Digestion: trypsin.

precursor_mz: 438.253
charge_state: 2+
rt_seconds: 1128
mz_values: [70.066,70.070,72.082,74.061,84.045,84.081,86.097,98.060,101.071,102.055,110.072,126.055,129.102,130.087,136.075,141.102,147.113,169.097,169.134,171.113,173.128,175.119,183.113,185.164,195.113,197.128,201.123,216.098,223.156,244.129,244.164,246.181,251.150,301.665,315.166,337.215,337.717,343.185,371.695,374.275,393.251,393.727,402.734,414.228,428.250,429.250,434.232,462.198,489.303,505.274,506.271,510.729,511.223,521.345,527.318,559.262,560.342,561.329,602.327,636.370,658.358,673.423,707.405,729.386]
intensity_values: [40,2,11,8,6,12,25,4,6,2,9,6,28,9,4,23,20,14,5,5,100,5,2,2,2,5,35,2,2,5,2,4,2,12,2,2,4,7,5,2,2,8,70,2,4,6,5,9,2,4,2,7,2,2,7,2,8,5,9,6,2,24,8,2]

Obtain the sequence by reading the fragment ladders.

For the precursor at m/z 438.253 in charge state 2+, the neutral mass is 874.491 Da.

y ladder (C-terminus first), start = water + proton (19.018):
y1 147.113: +128.095 = K
y2 246.181: +99.068 = V
y3 393.251: +147.070 = F
y4 521.345: +128.094 = K
y5 636.370: +115.025 = D
y6 707.405: +71.035 = A
Delta mass, final y ion to intact peptide (MH+): 168.09 = a gap that may be A + P (this step gives no order)

The b-ion series, read from the N-terminus, with a start of 1.007 (one proton):
b2 169.097: +168.090 = a gap that may be A + P (this step gives no order)
b 729.386: +560.289 = residues not identified by this step
From: last b ion; to: whole peptide (MH+ - H2O); difference: 128.10 = K

From these steps alone: {168.090}ADKFVK.

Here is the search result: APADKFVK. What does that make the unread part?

AP accounts for the 168.090 gap (calc. 168.090).
Peptide mass: 874.491 Da (calculated).

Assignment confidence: 99%
Peak assignments:
147.11	y1
246.18	y2
393.25	y3
521.35	y4
636.37	y5
707.41	y6
402.73	y7++
169.10	b2
729.39	b7
129.10	y1-H2O
130.09	y1-NH3
393.73	y7-H2O++
141.10	a2
429.25	p-H2O++
315.17	ADK internal
658.36	PADKFV internal
70.07	imm. P
72.08	imm. V
84.08	imm. K-NH3